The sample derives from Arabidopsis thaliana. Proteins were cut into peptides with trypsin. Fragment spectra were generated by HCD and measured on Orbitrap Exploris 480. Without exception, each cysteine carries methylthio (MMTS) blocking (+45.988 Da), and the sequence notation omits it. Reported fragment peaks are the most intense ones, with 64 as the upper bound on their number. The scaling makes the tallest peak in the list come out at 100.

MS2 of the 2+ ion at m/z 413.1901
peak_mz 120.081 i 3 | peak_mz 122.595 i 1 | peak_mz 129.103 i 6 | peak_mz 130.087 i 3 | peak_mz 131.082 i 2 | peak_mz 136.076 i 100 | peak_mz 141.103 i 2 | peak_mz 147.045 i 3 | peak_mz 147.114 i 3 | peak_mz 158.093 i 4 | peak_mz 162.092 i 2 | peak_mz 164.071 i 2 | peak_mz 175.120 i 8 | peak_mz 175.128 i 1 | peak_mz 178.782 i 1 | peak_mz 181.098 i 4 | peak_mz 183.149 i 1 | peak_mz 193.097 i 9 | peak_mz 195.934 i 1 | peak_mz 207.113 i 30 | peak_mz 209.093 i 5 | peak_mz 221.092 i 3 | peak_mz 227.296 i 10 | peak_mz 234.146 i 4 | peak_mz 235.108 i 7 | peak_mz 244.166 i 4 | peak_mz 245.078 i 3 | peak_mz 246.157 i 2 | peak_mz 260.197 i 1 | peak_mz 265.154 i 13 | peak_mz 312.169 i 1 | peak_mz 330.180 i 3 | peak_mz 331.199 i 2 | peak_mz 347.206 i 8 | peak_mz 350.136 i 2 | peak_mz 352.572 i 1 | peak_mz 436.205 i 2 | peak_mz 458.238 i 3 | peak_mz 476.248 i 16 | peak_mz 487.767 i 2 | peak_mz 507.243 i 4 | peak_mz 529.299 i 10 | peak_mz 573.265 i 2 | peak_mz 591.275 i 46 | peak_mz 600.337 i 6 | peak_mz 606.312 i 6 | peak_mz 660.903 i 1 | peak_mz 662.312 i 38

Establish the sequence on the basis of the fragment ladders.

The precursor sits at m/z 413.1901 with charge 2+, so the neutral mass is 824.366 Da.

y series, C-terminal residue first, counted from water plus a proton (19.018):
y1 175.120: +156.102 = R
y2 246.157: +71.037 = A
y3 347.206: +101.049 = T
y4 476.248: +129.042 = E
y5 591.275: +115.027 = D
y6 662.312: +71.037 = A
Gap between the last y ion and the whole peptide (MH+): 163.06 = Y

Stepping through the b ions from the N-terminus, beginning from a proton (1.007):
b2 235.108: +234.101 = a gap that may be A + Y, or F + S, or H + P (this step gives no order)
b3 350.136: +115.028 = D

Calculated mass 824.366 Da; matched peptide YADETAR.

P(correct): 99%
Peak annotations:
| m/z | ion |
|---|---|
| 175.12 | y1 +R |
| 246.16 | y2 +A |
| 347.21 | y3 +T |
| 476.25 | y4 +E |
| 591.28 | y5 +D |
| 662.31 | y6 +A |
| 235.11 | b2 +YA |
| 350.14 | b3 +D |
| 158.09 | y1-NH3 |
| 330.18 | y3-NH3 |
| 458.24 | y4-H2O |
| 573.27 | y5-H2O |
| 207.11 | a2 |
| 245.08 | internal DE |
| 136.08 | imm Y |